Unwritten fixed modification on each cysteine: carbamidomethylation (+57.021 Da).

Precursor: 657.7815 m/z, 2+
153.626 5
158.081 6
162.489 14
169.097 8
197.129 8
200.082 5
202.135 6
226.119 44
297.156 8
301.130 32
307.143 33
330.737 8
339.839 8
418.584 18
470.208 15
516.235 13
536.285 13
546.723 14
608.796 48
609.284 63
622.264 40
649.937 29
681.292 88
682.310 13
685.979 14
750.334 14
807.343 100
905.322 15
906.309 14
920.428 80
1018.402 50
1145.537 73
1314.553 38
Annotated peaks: y2 +CK = 307.143, y3 +Y = 470.208, y7 = 905.322, y8 +L = 1018.402, y10 2+ +PQ = 622.264, b2 +AP = 169.097, b3 +Q = 297.156, y7-H3PO4 = 807.343, y8-H3PO4 = 920.428, y10-H3PO4 = 1145.537, b6-H3PO4 = 536.285, prec-H3PO4 2+ = 608.796, prec = 1314.553, internal PQ = 226.119
ID: APQLGS[+79.9663]PNYCK (99%)
Explained intensity: 60%; Precursor neutral mass: 1313.548 Da

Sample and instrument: Taxon: Carassius carassius. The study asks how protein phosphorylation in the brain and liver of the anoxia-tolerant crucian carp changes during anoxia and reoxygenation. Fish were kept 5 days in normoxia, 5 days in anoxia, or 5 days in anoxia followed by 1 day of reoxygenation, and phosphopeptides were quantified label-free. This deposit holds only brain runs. Experimental condition: material: brain; extract: phosphopeptides (TiO2 enrichment). The digest was prepared with trypsin. Acquisition was done on Q Exactive.